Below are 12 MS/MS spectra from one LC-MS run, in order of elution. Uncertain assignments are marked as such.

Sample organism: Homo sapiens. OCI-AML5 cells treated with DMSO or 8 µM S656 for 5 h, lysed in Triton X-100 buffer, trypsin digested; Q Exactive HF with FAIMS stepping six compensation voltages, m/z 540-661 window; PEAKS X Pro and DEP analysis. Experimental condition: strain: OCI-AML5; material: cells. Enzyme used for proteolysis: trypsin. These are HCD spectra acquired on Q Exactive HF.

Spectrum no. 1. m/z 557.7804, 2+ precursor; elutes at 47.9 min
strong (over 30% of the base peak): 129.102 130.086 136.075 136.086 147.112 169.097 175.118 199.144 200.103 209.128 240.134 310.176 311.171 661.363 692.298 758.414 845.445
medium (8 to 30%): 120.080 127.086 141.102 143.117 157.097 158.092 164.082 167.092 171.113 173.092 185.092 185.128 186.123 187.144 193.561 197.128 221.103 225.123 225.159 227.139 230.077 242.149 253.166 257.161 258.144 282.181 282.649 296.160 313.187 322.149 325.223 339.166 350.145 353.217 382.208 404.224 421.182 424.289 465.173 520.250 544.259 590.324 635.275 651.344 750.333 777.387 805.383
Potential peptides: {"(+26)-HGEAVDGLYK": "80%"}
Ion assignments:
y1-18 129.102
y1-17 130.086
immonium Y 136.075
a1 136.086
y1 147.112
b1 164.082
b2 221.103
y2 310.176
a3 322.149
b3 350.145
b4 421.182
b5 520.250
b6 635.275
b7 692.298
a8 777.387
b8 805.383

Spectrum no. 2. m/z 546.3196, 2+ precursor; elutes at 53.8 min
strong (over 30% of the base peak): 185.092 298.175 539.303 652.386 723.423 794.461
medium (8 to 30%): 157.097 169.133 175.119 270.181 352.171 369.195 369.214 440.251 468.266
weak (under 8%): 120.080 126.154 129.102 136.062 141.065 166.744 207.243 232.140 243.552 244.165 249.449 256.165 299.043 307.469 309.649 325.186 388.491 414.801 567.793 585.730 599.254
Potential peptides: {"(+26)-TGIAAIAVHGR": "85%"}
Monoisotopic mass: 1090.6247 Da; Taxon: Homo sapiens; Order not fixed by the main ion series: T1-G2
Ion assignments:
a2 157.097
y1 175.119
b2 185.092
y2 232.140
internal IAA 256.165
a3 270.181
b3 298.175
y3-17 352.171
y3 369.195
b4 369.214
b5 440.251
y4 468.266
y5 539.303
y6 652.386
y7 723.423
y8 794.461

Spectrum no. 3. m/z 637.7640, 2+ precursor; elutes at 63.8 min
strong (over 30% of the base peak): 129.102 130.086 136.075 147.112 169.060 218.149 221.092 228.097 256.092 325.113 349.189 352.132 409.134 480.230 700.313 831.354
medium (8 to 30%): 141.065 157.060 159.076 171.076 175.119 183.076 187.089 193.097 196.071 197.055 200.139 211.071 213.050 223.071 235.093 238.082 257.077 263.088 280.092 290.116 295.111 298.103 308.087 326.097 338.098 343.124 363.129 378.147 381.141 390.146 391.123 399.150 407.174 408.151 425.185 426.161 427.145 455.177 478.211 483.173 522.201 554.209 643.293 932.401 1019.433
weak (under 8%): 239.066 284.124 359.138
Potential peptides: {"(+26)-DNSTMGYMMAK": "85%"}
Monoisotopic mass: 1273.5141 Da; Order not fixed by the main ion series: D1-N2
Ion assignments:
y1-18 129.102
y1-17 130.086
immonium Y 136.075
y1 147.112
internal GY-28 193.097
y2-18 200.139
y2 218.149
internal GY 221.092
a2 228.097
internal MM-28 235.093
b2-18 238.082
b2-17 239.066
b2 256.092
internal MM 263.088
internal TMG 290.116
internal YM 295.111
b3-18 325.113
b3-17 326.097
b3 343.124
y3 349.189
internal MGY 352.132
b4-18 426.161
b4-17 427.145
y4 480.230
internal MGYM 483.173
y5 643.293
y6 700.313
y7 831.354
y8 932.401
y9 1019.433

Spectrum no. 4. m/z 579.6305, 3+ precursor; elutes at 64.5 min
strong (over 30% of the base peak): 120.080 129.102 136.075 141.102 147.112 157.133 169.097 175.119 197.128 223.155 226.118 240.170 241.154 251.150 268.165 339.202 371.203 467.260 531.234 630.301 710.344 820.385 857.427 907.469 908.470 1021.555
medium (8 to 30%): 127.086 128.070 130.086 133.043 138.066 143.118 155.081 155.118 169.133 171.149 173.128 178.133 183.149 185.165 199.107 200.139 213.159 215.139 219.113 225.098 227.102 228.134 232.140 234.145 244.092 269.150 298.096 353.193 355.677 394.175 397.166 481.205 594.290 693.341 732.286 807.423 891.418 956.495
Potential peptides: {"(+26)-LQAQQDAVNIVC(cam)HSK": "90%"}
Monoisotopic mass: 1735.8676 Da; Taxon: Homo sapiens; Order not fixed by the main ion series: L1-Q2, Q5-D6, N9-I10
Ion assignments:
y1-18 129.102
y1-17 130.086
immonium C(cam) 133.043
y1 147.112
y2 234.145
a2 240.170
b2 268.165
b3 339.202
y3-18 353.193
y3 371.203
internal VC(cam)H 397.166
b4 467.260
y4 531.234
y5 630.301
b6 710.344
y7 857.427
y8 956.495

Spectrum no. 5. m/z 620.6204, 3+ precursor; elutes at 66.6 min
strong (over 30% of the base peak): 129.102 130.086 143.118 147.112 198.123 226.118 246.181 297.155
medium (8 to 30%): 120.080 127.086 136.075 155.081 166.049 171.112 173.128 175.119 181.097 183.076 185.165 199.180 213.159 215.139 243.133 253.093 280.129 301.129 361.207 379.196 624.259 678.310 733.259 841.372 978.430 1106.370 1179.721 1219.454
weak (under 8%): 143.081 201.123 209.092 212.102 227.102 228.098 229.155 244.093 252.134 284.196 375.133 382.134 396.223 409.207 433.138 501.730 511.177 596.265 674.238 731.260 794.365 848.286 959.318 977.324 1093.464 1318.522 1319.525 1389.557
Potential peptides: {"(+26)-AQAVLEEDHYGMEDVK": "85%"}
Monoisotopic mass: 1858.8407 Da; Taxon: Homo sapiens; Order not fixed by the main ion series: A1-Q2, L5-E7, G11-E13
Ion assignments:
y1-18 129.102
y1-17 130.086
immonium Y 136.075
internal AV-28 143.118
y1 147.112
internal AV 171.112
internal VL-28 185.165
a2 198.123
b2-17 209.092
internal VL 213.159
internal LE-28 215.139
b2 226.118
y2-17 229.155
internal LE 243.133
y2 246.181
internal DH 253.093
b3-17 280.129
internal AVL 284.196
b3 297.155
internal HY 301.129
y3 361.207
b4-17 379.196
internal EDH 382.134
b4 396.223
internal GMED 433.138
b9-17^2 501.730
internal EEDH 511.177
y6 678.310
y7 841.372
y8 978.430
y9 1093.464

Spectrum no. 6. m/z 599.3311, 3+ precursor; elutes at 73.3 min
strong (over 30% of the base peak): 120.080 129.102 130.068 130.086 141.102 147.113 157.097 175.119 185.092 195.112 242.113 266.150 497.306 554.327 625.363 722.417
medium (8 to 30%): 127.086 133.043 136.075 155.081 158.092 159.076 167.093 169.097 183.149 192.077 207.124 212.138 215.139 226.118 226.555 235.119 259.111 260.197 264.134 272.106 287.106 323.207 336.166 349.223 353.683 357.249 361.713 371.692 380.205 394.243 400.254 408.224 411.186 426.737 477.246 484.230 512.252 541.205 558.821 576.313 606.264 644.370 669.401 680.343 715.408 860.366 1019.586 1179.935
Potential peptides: {"(+26)-MEKPPAPPSLPAGPPGVK": "85%"}
Monoisotopic mass: 1794.9702 Da; Taxon: Homo sapiens; Order not fixed by the main ion series: M1-E2, K3-P4, P5-A6, P8-L10, P15-V17
Ion assignments:
y1-18 129.102
a1 130.068
y1-17 130.086
y1 147.113
internal PAG 226.118
a2 259.111
internal PPA 266.150
b2 287.106
internal KPP 323.207
y8^2 361.713
internal KPPA 394.243
y4 400.254
internal PAGPPG 477.246
y5 497.306
b4 512.252
y6 554.327
y12^2 558.821
y7 625.363
b6 680.343
y8 722.417
y11 1019.586

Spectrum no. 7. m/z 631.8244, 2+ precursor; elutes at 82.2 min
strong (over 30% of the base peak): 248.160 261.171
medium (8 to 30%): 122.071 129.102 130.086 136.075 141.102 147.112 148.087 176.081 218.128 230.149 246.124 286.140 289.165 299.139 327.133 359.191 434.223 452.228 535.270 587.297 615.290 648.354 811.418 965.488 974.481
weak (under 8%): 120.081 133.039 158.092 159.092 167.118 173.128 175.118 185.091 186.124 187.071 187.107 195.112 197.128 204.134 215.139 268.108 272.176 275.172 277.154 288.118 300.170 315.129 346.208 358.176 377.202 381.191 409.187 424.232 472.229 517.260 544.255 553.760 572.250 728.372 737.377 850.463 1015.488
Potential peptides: none found

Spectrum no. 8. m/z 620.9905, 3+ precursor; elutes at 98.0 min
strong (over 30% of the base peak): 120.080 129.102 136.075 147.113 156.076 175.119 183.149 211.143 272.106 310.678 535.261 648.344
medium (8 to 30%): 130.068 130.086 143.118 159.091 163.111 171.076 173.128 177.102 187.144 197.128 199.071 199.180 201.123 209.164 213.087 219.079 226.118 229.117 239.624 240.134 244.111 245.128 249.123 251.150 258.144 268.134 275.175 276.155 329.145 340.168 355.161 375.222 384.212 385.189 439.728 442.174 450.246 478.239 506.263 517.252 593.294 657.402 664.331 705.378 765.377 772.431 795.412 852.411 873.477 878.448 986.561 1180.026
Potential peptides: {"(+26)-VNTHGIFTISTASMVEK": "90%"}
Monoisotopic mass: 1859.9451 Da; Taxon: Homo sapiens; Order not fixed by the main ion series: V1-N2, T3-H4, T8-I9
Ion assignments:
immonium F 120.080
y1-18 129.102
y2-17^2 130.068
y1-17 130.086
y1 147.113
internal IS-28 173.128
internal IS 201.123
internal SM 219.079
internal VE 229.117
b4^2 239.624
b2 240.134
internal FT 249.123
y2-18 258.144
b5^2 268.134
y2 276.155
y3 375.222
b8-18^2 439.728
a4 450.246
b4 478.239
y4 506.263
b5-18 517.252
b5 535.261
y5 593.294
b6 648.344
y6 664.331
y7 765.377
b7 795.412
y8 852.411
b8-18 878.448

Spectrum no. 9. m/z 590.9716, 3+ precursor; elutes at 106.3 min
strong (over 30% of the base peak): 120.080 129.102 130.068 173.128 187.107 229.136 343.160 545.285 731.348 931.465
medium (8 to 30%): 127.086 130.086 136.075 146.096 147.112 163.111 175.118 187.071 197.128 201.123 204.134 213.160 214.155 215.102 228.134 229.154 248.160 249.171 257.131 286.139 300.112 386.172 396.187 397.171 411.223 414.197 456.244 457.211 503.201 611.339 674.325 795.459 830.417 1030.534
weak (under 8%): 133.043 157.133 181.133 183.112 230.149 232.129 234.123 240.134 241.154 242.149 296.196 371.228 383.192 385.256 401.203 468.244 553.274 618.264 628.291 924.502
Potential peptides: {"DVQIGDIVTVGEC(cam)RPL": "99%"}
Monoisotopic mass: 1769.8982 Da; Taxon: Homo sapiens; Cleavage: one end was not made by the enzyme; Order not fixed by the main ion series: D1-V2, G5-D6, P15-L16
Ion assignments:
immonium C(cam) 133.043
a2 187.107
b2 215.102
y2 229.154
internal IGD 286.139
b3 343.160
y3 385.256
internal QIGD 414.197
b4 456.244
internal GEC(cam)R 503.201
y4 545.285
b6 628.291
y5 674.325
y6 731.348
y7 830.417
y8 931.465
y9 1030.534

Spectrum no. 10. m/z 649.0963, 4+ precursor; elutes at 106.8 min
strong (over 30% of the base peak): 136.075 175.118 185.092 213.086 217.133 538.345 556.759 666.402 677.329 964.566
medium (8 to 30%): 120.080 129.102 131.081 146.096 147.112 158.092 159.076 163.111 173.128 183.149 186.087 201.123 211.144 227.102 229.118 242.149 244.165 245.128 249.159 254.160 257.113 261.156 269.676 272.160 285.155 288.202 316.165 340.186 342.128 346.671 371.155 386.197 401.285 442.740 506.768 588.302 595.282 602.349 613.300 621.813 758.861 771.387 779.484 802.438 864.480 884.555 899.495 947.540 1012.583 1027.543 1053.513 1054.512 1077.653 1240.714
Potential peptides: {"(+26)-DAEPRPPHGELQYLGQIQHILR": "90%"}
Monoisotopic mass: 2592.3561 Da; Taxon: Homo sapiens; Order not fixed by the main ion series: D1-A2, P4-R5, P7-E10, G15-Q16
Ion assignments:
immonium Y 136.075
y1-17 158.092
y1 175.118
a2 185.092
internal GQ 186.087
b2 213.086
internal EP 227.102
internal LQ 242.149
internal PR 254.160
y4^2 269.676
y2 288.202
b3 342.128
b6^2 346.671
y3 401.285
y4 538.345
b10^2 556.759
b5 595.282
b11^2 613.300
y5 666.402
b12^2 677.329
b13^2 758.861
y6 779.484
y8-17 947.540
y8 964.566
y9 1077.653
y10 1240.714

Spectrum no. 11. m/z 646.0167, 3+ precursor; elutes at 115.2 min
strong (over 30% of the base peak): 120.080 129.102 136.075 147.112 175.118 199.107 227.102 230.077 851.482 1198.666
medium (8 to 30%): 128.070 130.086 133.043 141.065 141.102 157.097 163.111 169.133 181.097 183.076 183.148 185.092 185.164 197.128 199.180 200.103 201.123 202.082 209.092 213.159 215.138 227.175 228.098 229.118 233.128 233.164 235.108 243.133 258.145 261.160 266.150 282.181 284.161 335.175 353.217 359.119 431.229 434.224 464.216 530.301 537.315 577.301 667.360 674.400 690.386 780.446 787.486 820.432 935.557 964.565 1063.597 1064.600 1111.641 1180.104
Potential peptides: {"(+26)-EAIDSPVSFLALHNQIR": "85%"}
Monoisotopic mass: 1935.0214 Da; Taxon: Homo sapiens; Order not fixed by the main ion series: E1-A2, I3-V7, N14-I16
Ion assignments:
immonium F 120.080
a1 128.070
y1 175.118
a2 199.107
b2-18 209.092
b2 227.102
internal SPV-18 266.150
internal SPV 284.161
internal PVSF 431.229
y4 530.301
y5 667.360
y6 780.446
y7 851.482
y8 964.565
y9 1111.641
y10 1198.666

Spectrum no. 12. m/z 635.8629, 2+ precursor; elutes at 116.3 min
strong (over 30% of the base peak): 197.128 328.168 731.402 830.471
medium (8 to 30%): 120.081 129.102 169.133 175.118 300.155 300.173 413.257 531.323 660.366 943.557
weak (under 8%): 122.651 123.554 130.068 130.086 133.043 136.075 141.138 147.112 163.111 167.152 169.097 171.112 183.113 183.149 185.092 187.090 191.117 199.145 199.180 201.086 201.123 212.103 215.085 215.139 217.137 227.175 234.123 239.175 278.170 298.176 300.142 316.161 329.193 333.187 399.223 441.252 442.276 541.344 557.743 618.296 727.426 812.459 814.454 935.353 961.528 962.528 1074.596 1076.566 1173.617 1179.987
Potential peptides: {"(+26)-LGMIVAEVVSAR": "85%"}
Monoisotopic mass: 1269.7115 Da; Taxon: Homo sapiens; Order not fixed by the main ion series: L1-G2, S10-A11
Ion assignments:
a2 169.133
internal VA 171.112
y1 175.118
b2 197.128
internal VV 199.145
internal AE 201.086
internal VAE 300.155
a3 300.173
y3-17 316.161
b3 328.168
y3 333.187
internal VAEV 399.223
a4 413.257
b4 441.252
y5 531.323
y6 660.366
y7 731.402
y8-18 812.459
y8 830.471
y9 943.557
y10 1074.596